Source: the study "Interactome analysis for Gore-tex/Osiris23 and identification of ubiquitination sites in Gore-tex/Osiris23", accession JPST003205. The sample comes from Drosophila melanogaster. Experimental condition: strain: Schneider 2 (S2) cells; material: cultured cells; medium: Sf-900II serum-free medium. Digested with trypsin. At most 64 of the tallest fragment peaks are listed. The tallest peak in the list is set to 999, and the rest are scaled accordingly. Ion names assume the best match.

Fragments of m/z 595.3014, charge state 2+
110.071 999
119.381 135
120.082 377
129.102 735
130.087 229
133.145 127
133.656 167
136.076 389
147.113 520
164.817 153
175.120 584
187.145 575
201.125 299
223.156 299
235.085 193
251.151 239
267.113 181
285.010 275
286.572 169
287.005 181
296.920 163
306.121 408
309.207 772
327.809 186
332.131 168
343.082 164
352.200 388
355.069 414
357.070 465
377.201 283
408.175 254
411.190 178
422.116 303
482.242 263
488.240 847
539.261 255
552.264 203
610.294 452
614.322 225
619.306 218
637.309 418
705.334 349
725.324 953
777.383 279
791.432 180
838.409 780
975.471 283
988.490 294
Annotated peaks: y1 at 175.120 | y4 at 539.261 | y5 at 610.294 | y6 at 725.324 | y7 at 838.409 | y8 at 975.471 | y8^2 at 488.240 | b3 at 352.200 | a2 at 187.145 | H immonium at 110.071 | Y immonium at 136.076
Possible sequences: {"LTHLDASYNR": "99%"}
Modified residues: none; Intensity explained: 38%; Bond coverage: 6 of 9; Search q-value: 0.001; Measured neutral mass: 1188.588 Da; Order taken from the database: L1-T2, S7-N9